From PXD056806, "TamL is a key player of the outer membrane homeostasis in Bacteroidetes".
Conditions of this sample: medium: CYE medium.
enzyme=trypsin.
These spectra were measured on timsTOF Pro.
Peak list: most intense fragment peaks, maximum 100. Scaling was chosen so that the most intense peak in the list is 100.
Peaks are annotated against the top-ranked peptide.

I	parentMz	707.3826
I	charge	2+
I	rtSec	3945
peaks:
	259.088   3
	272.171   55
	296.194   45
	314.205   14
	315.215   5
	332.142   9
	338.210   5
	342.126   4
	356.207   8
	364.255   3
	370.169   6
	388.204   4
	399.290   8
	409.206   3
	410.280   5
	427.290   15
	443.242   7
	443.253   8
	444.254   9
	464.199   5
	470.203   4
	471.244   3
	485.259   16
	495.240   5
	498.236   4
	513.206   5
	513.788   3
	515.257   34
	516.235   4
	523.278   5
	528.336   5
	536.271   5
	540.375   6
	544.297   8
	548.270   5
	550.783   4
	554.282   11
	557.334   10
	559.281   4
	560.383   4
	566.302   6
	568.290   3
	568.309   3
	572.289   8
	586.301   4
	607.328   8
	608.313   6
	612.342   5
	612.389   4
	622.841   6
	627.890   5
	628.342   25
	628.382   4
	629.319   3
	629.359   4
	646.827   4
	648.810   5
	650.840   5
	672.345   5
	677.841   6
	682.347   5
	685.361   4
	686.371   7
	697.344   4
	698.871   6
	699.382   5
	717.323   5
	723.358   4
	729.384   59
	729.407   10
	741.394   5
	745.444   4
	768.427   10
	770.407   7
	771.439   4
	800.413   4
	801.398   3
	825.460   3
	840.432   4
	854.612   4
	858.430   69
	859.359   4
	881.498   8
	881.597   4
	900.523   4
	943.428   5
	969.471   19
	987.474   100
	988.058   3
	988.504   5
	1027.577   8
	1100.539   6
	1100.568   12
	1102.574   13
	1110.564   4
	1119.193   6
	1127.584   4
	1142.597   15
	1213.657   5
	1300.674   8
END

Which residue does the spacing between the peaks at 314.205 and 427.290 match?
Gap: 113.085 | Match: leucine or isoleucine (L/I) | Residue mass: 113.084

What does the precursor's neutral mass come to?
1412.751 Da; that is (m/z − 1.00728) times 2.

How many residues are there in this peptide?
12 amino acid residues.

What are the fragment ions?
272.171 [y2+], 296.194 [b3-H2O+], 314.205 [b3+], 370.169 [y3-NH3+], 427.290 [b4+], 443.253 [SLLE internal], 485.259 [LLEE internal], 498.236 [y4-NH3+], 515.257 [y4+], 550.783 [y9++], 607.328 [y10++], 628.342 [y5+], 650.840 [y11++], 698.871 [parent-NH3++], 729.384 [y6+], 768.427 [b7-H2O+], 840.432 [y7-H2O+], 858.430 [y7+], 881.498 [b8-H2O+], 969.471 [y8-H2O+], 987.474 [y8+], 1027.577 [b9+], 1100.568 [y9+], 1142.597 [b10+], 1213.657 [y10+], 1300.674 [y11+]

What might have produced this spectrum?
1. LSLLEETIQDPR (prob. 99%)

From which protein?
Uncharacterized protein (SAMN05444388_110120, A0A1M5SST7), residues 294 to 305.

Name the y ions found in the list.
y2, y4, y5, y6, y7, y8, y9, y10 and y11.

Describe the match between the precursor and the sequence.
By calculation the m/z is 707.3828, which means an error of -0.3 ppm.